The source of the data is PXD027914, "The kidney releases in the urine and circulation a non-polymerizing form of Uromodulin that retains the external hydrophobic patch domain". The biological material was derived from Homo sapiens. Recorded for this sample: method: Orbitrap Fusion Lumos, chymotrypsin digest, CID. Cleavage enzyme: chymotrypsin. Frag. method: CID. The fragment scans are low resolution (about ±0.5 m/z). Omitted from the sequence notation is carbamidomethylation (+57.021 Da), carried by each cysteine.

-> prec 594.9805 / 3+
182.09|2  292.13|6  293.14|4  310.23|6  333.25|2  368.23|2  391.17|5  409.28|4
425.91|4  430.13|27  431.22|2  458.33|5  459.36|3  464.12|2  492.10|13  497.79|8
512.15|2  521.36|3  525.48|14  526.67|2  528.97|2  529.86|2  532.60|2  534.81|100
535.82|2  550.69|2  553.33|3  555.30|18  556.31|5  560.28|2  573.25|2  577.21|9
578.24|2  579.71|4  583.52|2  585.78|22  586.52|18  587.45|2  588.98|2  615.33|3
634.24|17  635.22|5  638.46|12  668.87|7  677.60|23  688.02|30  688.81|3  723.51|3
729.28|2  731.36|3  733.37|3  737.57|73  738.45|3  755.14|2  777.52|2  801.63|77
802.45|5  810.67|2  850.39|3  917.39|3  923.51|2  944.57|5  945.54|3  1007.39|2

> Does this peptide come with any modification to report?
The answer is no.

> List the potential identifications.
GRTDPAHDVRVAVVQY
Confidence: very high

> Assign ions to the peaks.
182.09,y_1
292.13,y_2-H2O
310.23,y_2
391.17,y_3-H2O
409.28,y_3
430.13,b_4
431.22,b_4 13C
492.10,b_14(3+)
534.81,b_15(3+)
553.33,b_10(2+)
638.46,b_12(2+)
677.60,y_12(2+)
688.02,b_13(2+)
737.57,b_14(2+)
801.63,b_15(2+)
850.39,b_8

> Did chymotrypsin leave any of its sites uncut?
It has none.

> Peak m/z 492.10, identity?
mz=492.10; ion=b_14(3+); description=the first 14 residues (GRTDPAHDVRVAVV), charge 3+

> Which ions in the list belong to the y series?
y1, y2, y3 and y12.

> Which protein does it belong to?
Collagen alpha-1(VI) chain (COL6A1, P12109), residues 863 to 878.